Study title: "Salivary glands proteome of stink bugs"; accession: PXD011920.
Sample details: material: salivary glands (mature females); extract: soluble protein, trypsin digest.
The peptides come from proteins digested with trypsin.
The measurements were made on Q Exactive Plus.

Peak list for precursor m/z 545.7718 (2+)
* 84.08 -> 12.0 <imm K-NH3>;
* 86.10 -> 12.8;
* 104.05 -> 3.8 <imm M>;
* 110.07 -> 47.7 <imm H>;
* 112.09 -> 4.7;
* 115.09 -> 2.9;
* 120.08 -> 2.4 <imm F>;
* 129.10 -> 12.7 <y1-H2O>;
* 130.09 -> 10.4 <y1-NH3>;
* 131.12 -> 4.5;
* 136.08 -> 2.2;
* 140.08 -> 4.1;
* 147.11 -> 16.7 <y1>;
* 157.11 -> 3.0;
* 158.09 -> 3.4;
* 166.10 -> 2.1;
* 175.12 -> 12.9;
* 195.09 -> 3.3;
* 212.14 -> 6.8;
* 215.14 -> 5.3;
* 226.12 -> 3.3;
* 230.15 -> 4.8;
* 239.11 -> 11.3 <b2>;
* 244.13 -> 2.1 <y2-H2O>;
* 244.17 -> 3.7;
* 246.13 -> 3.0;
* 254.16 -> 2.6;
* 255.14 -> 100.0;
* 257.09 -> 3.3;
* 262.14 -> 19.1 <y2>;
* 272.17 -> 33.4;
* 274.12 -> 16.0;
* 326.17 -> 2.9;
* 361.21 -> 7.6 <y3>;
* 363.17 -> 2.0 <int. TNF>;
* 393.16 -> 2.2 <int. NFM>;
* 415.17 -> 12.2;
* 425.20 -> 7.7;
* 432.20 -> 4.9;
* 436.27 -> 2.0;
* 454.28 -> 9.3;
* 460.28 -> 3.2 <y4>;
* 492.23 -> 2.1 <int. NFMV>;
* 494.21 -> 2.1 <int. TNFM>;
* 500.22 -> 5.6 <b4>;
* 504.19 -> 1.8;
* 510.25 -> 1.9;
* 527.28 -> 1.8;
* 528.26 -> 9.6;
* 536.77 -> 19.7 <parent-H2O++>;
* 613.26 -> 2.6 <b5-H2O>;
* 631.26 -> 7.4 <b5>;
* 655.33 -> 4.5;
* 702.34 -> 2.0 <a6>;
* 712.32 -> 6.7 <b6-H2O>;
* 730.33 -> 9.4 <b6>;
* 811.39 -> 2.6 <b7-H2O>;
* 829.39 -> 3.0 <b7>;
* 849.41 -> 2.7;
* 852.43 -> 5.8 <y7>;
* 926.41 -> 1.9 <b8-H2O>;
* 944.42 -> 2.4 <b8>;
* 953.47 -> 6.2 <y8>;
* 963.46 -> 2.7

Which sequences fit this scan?
HTNFMVVDK (confident)

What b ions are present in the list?
b2, b4, b5, b6, b7 and b8.

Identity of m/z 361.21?
You are looking at y3 at m/z 361.21, which corresponds to the last 3 residues (VDK), charge 1+.